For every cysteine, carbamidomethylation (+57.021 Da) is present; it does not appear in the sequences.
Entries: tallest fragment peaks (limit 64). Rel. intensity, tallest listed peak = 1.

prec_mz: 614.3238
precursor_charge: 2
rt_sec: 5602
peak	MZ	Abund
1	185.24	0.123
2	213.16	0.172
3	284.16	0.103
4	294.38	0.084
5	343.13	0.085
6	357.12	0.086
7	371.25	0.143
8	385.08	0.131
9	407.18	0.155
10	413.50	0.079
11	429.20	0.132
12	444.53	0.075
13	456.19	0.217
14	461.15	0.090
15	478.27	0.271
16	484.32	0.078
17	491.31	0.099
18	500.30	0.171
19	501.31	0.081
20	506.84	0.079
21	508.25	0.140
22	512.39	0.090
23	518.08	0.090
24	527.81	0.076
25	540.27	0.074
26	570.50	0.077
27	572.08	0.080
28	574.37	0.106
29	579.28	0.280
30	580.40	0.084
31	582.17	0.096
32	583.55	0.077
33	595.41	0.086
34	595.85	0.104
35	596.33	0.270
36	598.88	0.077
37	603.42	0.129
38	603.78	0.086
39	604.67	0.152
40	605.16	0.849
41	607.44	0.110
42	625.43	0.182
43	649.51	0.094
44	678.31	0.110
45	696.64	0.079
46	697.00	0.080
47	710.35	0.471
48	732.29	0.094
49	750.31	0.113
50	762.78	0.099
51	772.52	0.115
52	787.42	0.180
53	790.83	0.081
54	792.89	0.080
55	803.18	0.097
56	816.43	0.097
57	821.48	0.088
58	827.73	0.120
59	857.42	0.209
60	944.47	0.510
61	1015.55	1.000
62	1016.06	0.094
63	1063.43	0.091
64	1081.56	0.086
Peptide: VLASFMTALM[Oxidation]K
Est. probability: 99%
Alternatives: none in contention
Chemical formula: C55H94N12O15S2 | Precursor error: -5.9 ppm | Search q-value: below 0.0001 | Protein match: NAD-dependent epimerase/dehydratase domain-containing protein (AB1Y20_002882, A0AB34J9V3) | Position in protein: 220-230 | Organism: Prymnesium parvum
Explained peaks: y3 at 407.18 | y4 at 478.27 | y5 at 579.28 | y6 at 710.35 | y7 at 857.42 | y7(2+) at 429.20 | y8 at 944.47 | y9 at 1015.55 | y9(2+) at 508.25 | b2 at 213.16 | b3 at 284.16 | b4 at 371.25 | b7 at 750.31 | b8 at 821.48 | b10 at 1081.56 | b5-H2O at 500.30 | b7-H2O at 732.29 | b10-H2O at 1063.43 | a2 at 185.24 | a4 at 343.13 | prec-H2O(2+) at 605.16 | y5 M+1 at 580.40

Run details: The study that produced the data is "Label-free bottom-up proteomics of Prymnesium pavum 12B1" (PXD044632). The sample originates from Prymnesium parvum. The sample: strain: 12B1; material: lyophilized cell pellet; extract: tryptic peptides (urea/SDS lysate). Protein cleavage by trypsin. Setup: Orbitrap Fusion, CID. Fragment m/z values are accurate only to about 0.5.